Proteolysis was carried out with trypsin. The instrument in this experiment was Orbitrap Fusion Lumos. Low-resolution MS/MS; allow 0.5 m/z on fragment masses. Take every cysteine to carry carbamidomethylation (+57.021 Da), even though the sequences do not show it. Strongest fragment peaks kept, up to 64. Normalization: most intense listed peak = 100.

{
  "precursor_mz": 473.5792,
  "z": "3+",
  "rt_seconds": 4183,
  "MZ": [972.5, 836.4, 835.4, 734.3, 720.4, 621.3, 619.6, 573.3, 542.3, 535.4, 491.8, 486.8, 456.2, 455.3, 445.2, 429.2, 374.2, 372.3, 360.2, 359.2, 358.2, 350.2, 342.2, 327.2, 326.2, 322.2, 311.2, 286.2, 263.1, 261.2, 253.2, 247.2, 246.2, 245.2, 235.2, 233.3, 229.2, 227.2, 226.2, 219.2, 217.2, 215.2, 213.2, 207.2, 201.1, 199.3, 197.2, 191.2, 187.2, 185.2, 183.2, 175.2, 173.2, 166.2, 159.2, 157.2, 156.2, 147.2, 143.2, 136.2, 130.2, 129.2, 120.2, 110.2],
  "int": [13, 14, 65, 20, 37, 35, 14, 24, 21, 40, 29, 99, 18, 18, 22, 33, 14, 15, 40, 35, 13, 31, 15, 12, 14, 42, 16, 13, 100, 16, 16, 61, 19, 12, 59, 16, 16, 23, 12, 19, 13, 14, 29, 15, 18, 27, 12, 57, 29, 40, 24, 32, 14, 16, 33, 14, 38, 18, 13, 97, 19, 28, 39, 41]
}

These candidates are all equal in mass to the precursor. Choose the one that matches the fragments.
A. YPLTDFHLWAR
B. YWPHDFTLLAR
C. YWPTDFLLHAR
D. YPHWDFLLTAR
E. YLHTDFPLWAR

The peptide is YWPHDFTLLAR (B).

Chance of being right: 0.99
Fragment matches: 110.2: Imm-H; 120.2: Imm-F; 136.2: Imm-Y; 159.2: Imm-W; 175.2: y(1); 229.2: y(2)-NH3; 246.2: y(2); 322.2: a(2); 350.2: b(2) or b(5)++; 359.2: y(3); 429.2: b(3)-H2O; 455.3: y(4)-NH3; 486.8: y(8)++; 535.4: y(9)++; 573.3: y(5); 720.4: y(6); 835.4: y(7); 836.4: y(7) iso1; 972.5: y(8)